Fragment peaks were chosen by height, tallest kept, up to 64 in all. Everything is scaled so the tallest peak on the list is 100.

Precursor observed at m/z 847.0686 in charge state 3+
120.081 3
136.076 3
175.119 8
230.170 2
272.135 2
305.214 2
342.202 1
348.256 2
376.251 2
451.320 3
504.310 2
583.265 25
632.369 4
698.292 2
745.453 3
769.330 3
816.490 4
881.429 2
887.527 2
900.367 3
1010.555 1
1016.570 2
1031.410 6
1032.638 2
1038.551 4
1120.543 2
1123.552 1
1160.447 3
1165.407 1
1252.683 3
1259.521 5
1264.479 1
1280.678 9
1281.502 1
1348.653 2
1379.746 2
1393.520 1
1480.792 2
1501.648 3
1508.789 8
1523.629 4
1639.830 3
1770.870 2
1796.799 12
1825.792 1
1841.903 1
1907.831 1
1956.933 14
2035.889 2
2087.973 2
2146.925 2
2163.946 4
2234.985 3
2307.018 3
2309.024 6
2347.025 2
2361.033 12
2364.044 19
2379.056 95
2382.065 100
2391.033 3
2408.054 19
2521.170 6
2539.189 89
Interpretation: (+304.21)-AQQLAAELEVEMMADMYNR with a sodium ion in place of a proton (+21.982 Da) (unlocalised) (0.90)
Protein's organism: Rattus norvegicus
Observed mass: 2538.184 Da
What each peak is: {"immonium Y": 136.076, "y(1)+": 175.119, "y(2)-NH3+": 272.135, "cleaved tag": 305.214, "int. LEV": 342.202, "a(1)+": 348.256, "b(1)+": 376.251, "b(2)+": 504.310, "y(4)+": 583.265, "b(3)+": 632.369, "y(5)+": 698.292, "b(4)+": 745.453, "y(6)+": 769.330, "b(5)+": 816.490, "b(6)+": 887.527, "y(7)+": 900.367, "a(7)+": 1010.555, "y(8)+": 1031.410, "b(7)+": 1038.551, "y(9)+": 1160.447, "a(9)+": 1252.683, "y(10)+": 1259.521, "b(9)+": 1280.678, "b(10)+": 1379.746, "a(11)+": 1480.792, "y(12)+": 1501.648, "b(11)+": 1508.789, "b(12)+": 1639.830, "b(13)+": 1770.870, "b(14)+": 1841.903, "y(16)+": 1907.831, "b(15)+": 1956.933, "y(17)+": 2035.889, "b(16)+": 2087.973, "y(18)-NH3+": 2146.925, "y(18)+": 2163.946, "precursor+": 2539.189}

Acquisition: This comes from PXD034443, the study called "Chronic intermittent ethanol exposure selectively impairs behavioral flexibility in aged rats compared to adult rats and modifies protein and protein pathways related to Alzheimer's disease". Species sampled: Rattus norvegicus. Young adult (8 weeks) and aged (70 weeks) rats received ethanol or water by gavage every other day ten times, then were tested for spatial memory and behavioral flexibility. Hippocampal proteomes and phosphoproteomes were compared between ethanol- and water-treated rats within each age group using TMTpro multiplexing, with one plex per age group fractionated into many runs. Sample details: material: hippocampus; time: aged (70 weeks old at start); tmt mix: ethanol gavage and water gavage rats; fraction: 18. The protein sample was treated with trypsin for digestion. The experiment used Q Exactive HF as its mass spectrometer.